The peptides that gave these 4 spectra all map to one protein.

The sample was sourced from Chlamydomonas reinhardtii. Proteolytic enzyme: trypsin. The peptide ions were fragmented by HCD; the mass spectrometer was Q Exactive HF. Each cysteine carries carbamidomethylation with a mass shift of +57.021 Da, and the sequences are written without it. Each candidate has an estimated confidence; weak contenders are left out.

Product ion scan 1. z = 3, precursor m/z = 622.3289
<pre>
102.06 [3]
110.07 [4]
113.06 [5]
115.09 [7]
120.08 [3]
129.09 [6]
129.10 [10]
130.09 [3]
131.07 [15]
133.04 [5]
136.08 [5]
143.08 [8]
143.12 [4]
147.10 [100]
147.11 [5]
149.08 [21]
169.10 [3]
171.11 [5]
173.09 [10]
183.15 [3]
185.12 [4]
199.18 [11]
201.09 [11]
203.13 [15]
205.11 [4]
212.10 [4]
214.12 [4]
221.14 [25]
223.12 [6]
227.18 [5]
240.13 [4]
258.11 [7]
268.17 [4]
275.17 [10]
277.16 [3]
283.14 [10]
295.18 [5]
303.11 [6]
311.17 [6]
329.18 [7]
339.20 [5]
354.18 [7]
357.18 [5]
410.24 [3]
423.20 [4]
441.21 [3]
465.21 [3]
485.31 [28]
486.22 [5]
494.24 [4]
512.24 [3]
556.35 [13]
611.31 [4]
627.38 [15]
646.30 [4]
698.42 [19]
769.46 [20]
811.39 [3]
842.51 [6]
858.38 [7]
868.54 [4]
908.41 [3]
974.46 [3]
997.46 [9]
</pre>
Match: AEGVEPGQASAVAAAAPLGAK
How sure: confident, 99%
Peak labels:
<pre>
102.06 [3] "Imm-E"
110.07 [4] "n/a"
113.06 [5] "n/a"
115.09 [7] "n/a"
120.08 [3] "n/a"
129.09 [6] "n/a"
129.10 [10] "y1-H2O"
130.09 [3] "y1-NH3"
131.07 [15] "n/a"
133.04 [5] "n/a"
136.08 [5] "n/a"
143.08 [8] "n/a"
143.12 [4] "n/a"
147.10 [100] "n/a"
147.11 [5] "y1"
149.08 [21] "n/a"
169.10 [3] "n/a"
171.11 [5] "n/a"
173.09 [10] "a2"
183.15 [3] "n/a"
185.12 [4] "n/a"
199.18 [11] "n/a"
201.09 [11] "b2"
203.13 [15] "n/a"
205.11 [4] "n/a"
212.10 [4] "n/a"
214.12 [4] "int(AAA)"
221.14 [25] "n/a"
223.12 [6] "n/a"
227.18 [5] "n/a"
240.13 [4] "int(AAP)"
258.11 [7] "b3"
268.17 [4] "int(PLG)"
275.17 [10] "y3"
277.16 [3] "n/a"
283.14 [10] "int(PGQ)"
295.18 [5] "n/a"
303.11 [6] "n/a"
311.17 [6] "int(AAAP)"
329.18 [7] "a4"
339.20 [5] "int(APLG)"
354.18 [7] "int(PGQA)"
357.18 [5] "b4"
410.24 [3] "n/a"
423.20 [4] "n/a"
441.21 [3] "int(PGQAS)"
465.21 [3] "n/a"
485.31 [28] "y5"
486.22 [5] "b5"
494.24 [4] "n/a"
512.24 [3] "int(PGQASA)"
556.35 [13] "y6"
611.31 [4] "n/a"
627.38 [15] "y7"
646.30 [4] "n/a"
698.42 [19] "y8"
769.46 [20] "y9"
811.39 [3] "n/a"
842.51 [6] "n/a"
858.38 [7] "n/a"
868.54 [4] "n/a"
908.41 [3] "b10-H2O"
974.46 [3] "n/a"
997.46 [9] "b11"
</pre>

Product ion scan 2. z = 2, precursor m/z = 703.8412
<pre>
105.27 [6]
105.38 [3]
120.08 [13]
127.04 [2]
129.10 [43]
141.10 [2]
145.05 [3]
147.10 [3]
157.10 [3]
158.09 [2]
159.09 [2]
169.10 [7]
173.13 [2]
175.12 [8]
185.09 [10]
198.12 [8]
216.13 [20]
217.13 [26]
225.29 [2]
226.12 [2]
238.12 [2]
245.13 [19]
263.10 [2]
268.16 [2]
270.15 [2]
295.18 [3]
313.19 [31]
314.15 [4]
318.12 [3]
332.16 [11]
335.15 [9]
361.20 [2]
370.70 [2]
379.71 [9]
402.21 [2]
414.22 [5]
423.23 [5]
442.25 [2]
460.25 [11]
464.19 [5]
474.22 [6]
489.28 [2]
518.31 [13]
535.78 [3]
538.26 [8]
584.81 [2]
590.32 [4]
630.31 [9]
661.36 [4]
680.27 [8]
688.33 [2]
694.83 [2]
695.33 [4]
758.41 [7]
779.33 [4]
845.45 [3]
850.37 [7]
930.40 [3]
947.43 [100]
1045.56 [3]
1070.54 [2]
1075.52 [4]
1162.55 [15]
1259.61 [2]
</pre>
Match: FPSKPAVSEECR
How sure: confident, 99%
Peak labels:
<pre>
105.27 [6] "n/a"
105.38 [3] "n/a"
120.08 [13] "Imm-F"
127.04 [2] "n/a"
129.10 [43] "n/a"
141.10 [2] "int(PA-CO)"
145.05 [3] "n/a"
147.10 [3] "n/a"
157.10 [3] "int(PS-CO)"
158.09 [2] "y1-NH3"
159.09 [2] "n/a"
169.10 [7] "int(PA)"
173.13 [2] "n/a"
175.12 [8] "y1"
185.09 [10] "int(PS)"
198.12 [8] "int(SK-H2O)"
216.13 [20] "int(SK)"
217.13 [26] "a2"
225.29 [2] "n/a"
226.12 [2] "n/a"
238.12 [2] "n/a"
245.13 [19] "b2"
263.10 [2] "n/a"
268.16 [2] "int(PAV)"
270.15 [2] "n/a"
295.18 [3] "int(PSK-H2O)"
313.19 [31] "int(PSK)"
314.15 [4] "b3-H2O"
318.12 [3] "y2-NH3"
332.16 [11] "b3"
335.15 [9] "y2"
361.20 [2] "n/a"
370.70 [2] "n/a"
379.71 [9] "n/a"
402.21 [2] "n/a"
414.22 [5] "n/a"
423.23 [5] "n/a"
442.25 [2] "b4-H2O"
460.25 [11] "b4"
464.19 [5] "y3"
474.22 [6] "y8^2"
489.28 [2] "n/a"
518.31 [13] "n/a"
535.78 [3] "n/a"
538.26 [8] "y9^2"
584.81 [2] "n/a"
590.32 [4] "n/a"
630.31 [9] "y11^2"
661.36 [4] "n/a"
680.27 [8] "y5"
688.33 [2] "n/a"
694.83 [2] "precursor-H2O^2"
695.33 [4] "precursor-H2O^2 M+1"
758.41 [7] "n/a"
779.33 [4] "y6"
845.45 [3] "n/a"
850.37 [7] "y7"
930.40 [3] "y8-NH3"
947.43 [100] "y8"
1045.56 [3] "n/a"
1070.54 [2] "n/a"
1075.52 [4] "y9"
1162.55 [15] "y10"
1259.61 [2] "y11"
</pre>

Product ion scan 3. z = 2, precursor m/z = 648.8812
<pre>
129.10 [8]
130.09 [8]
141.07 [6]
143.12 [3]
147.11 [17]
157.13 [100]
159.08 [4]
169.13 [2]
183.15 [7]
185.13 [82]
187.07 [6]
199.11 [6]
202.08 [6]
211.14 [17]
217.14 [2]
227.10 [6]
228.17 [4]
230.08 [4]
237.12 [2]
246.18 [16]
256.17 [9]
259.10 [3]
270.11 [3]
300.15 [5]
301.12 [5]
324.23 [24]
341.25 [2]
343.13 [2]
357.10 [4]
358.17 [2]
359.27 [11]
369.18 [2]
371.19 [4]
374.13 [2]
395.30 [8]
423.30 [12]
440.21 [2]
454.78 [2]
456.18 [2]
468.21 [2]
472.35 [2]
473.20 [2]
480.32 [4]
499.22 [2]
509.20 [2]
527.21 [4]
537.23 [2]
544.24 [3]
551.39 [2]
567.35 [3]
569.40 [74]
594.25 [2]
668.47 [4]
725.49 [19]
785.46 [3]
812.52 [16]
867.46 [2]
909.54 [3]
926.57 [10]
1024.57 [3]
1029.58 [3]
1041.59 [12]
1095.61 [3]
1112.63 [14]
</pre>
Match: ALADNSGVPLLVK
How sure: confident, 99%
Peak labels:
<pre>
129.10 [8] "y1-H2O"
130.09 [8] "y1-NH3"
141.07 [6] "n/a"
143.12 [3] "n/a"
147.11 [17] "y1"
157.13 [100] "a2"
159.08 [4] "int(AD-CO)"
169.13 [2] "n/a"
183.15 [7] "int(PL-CO)"
185.13 [82] "b2"
187.07 [6] "int(AD)"
199.11 [6] "n/a"
202.08 [6] "int(NS)"
211.14 [17] "int(PL)"
217.14 [2] "n/a"
227.10 [6] "n/a"
228.17 [4] "a3"
230.08 [4] "int(DN)"
237.12 [2] "n/a"
246.18 [16] "y2"
256.17 [9] "b3"
259.10 [3] "int(NSG)"
270.11 [3] "n/a"
300.15 [5] "int(LAD)"
301.12 [5] "int(ADN)"
324.23 [24] "int(PLL)"
341.25 [2] "y3-H2O"
343.13 [2] "n/a"
357.10 [4] "n/a"
358.17 [2] "int(NSGV)"
359.27 [11] "y3"
369.18 [2] "n/a"
371.19 [4] "b4"
374.13 [2] "int(DNSG)"
395.30 [8] "n/a"
423.30 [12] "int(VPLL)"
440.21 [2] "n/a"
454.78 [2] "y9-H2O^2"
456.18 [2] "n/a"
468.21 [2] "b5-NH3"
472.35 [2] "y4"
473.20 [2] "n/a"
480.32 [4] "n/a"
499.22 [2] "n/a"
509.20 [2] "n/a"
527.21 [4] "n/a"
537.23 [2] "n/a"
544.24 [3] "n/a"
551.39 [2] "n/a"
567.35 [3] "n/a"
569.40 [74] "y5"
594.25 [2] "n/a"
668.47 [4] "y6"
725.49 [19] "y7"
785.46 [3] "n/a"
812.52 [16] "y8"
867.46 [2] "n/a"
909.54 [3] "y9-NH3"
926.57 [10] "y9"
1024.57 [3] "y10-NH3"
1029.58 [3] "n/a"
1041.59 [12] "y10"
1095.61 [3] "y11-NH3"
1112.63 [14] "y11"
</pre>

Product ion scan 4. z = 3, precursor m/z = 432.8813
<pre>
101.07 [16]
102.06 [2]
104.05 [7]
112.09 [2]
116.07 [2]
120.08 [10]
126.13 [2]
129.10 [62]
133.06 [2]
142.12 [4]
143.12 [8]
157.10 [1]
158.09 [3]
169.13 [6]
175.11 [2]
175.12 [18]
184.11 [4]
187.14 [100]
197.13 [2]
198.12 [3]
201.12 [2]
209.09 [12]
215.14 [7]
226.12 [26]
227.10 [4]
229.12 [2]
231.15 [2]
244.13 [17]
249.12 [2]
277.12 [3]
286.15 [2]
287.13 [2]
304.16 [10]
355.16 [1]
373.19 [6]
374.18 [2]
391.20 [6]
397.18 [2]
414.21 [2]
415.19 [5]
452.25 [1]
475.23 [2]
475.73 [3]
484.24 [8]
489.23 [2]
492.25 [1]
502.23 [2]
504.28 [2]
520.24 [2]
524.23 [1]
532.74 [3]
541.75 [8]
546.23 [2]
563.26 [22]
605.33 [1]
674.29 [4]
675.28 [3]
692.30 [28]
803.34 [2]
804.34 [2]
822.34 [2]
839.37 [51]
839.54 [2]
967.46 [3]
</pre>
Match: TLDKFEMQER
How sure: confident, 99%
Peak labels:
<pre>
101.07 [16] "Imm-Q"
102.06 [2] "Imm-E"
104.05 [7] "Imm-M"
112.09 [2] "Imm-R-NH3"
116.07 [2] "n/a"
120.08 [10] "Imm-F"
126.13 [2] "n/a"
129.10 [62] "n/a"
133.06 [2] "n/a"
142.12 [4] "n/a"
143.12 [8] "n/a"
157.10 [1] "n/a"
158.09 [3] "y1-NH3"
169.13 [6] "n/a"
175.11 [2] "n/a"
175.12 [18] "y1"
184.11 [4] "n/a"
187.14 [100] "a2"
197.13 [2] "b2-H2O"
198.12 [3] "n/a"
201.12 [2] "int(LD-CO)"
209.09 [12] "n/a"
215.14 [7] "b2"
226.12 [26] "n/a"
227.10 [4] "n/a"
229.12 [2] "int(LD)"
231.15 [2] "n/a"
244.13 [17] "int(DK)"
249.12 [2] "int(FE-CO)"
277.12 [3] "int(FE)"
286.15 [2] "y2-H2O"
287.13 [2] "y2-NH3"
304.16 [10] "y2"
355.16 [1] "n/a"
373.19 [6] "n/a"
374.18 [2] "n/a"
391.20 [6] "int(DKF)"
397.18 [2] "n/a"
414.21 [2] "y3-H2O"
415.19 [5] "y3-NH3"
452.25 [1] "n/a"
475.23 [2] "y7-H2O^2"
475.73 [3] "y7-NH3^2"
484.24 [8] "y7^2"
489.23 [2] "n/a"
492.25 [1] "n/a"
502.23 [2] "n/a"
504.28 [2] "int(LDKF)"
520.24 [2] "int(DKFE)"
524.23 [1] "n/a"
532.74 [3] "y8-H2O^2"
541.75 [8] "y8^2"
546.23 [2] "y4-NH3"
563.26 [22] "y4"
605.33 [1] "b5"
674.29 [4] "y5-H2O"
675.28 [3] "y5-NH3"
692.30 [28] "y5"
803.34 [2] "n/a"
804.34 [2] "n/a"
822.34 [2] "y6-NH3"
839.37 [51] "y6"
839.54 [2] "n/a"
967.46 [3] "y7"
</pre>

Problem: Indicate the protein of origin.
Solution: Phototropin (PHOT, Q8LPD9).

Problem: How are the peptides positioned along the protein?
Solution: ALADNSGVPLLVK (131-143), AEGVEPGQASAVAAAAPLGAK (167-187), TLDKFEMQER (434-443), FPSKPAVSEECR (671-682).

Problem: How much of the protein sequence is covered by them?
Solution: 56 of 749 residues; coverage 7%.